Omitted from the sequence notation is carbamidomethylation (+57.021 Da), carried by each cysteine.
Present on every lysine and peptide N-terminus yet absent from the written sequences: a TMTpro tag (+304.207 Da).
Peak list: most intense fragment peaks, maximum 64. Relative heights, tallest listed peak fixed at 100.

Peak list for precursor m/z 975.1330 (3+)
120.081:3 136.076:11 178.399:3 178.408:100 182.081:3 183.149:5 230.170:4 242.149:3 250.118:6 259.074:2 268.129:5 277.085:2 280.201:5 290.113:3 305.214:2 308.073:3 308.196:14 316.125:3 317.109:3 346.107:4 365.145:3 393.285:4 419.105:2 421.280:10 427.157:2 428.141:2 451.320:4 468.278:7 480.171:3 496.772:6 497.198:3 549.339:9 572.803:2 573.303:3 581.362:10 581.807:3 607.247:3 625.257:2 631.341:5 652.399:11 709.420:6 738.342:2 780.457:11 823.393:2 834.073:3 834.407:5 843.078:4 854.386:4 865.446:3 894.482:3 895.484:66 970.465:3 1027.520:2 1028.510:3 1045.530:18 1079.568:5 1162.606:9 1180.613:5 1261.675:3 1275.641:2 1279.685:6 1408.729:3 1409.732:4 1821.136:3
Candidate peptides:
* YLAGADPSTVEM(ox)CYPPIIQSGGNY	99%
Chemical formula: C123[13C]7H196N28[15N]2O42S2; Monoisotopic mass: 2922.3740 Da; Precursor error: +1.1 ppm; Matched intensity: 55%; Bonds covered: 15 of 23; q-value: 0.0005; Measured neutral mass: 2922.377 Da; Stretches of unproven order: P7-S8, M12-Y14, P15-I17, S20-N23
Interpreted peaks:
895.484 b6
1045.530 y10
308.196 int PPI
780.457 b5
652.399 b3
136.076 Y immonium
421.280 int PPII
581.362 b2
549.339 int PPIIQ
1162.606 b9-18
468.278 b1
709.420 b4
1279.685 b10
1180.613 b9
1079.568 b8
834.407 y8-17
1409.732 b11 M+1
497.198 y5
1408.729 b11
607.247 y6-18
480.171 y5-17
1261.675 b10-18
316.125 int SGGN
1028.510 y10-17
182.081 y1
242.149 int IQ
308.073 int M(ox)C
625.257 y6
277.085 int EM(ox)
305.214 cleaved tag
1027.520 y10-18
259.074 int EM(ox)-18
738.342 y7

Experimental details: Sample species: Homo sapiens. The proteins had been digested by trypsin. Mass spectrometer Orbitrap Fusion Lumos, fragmentation HCD.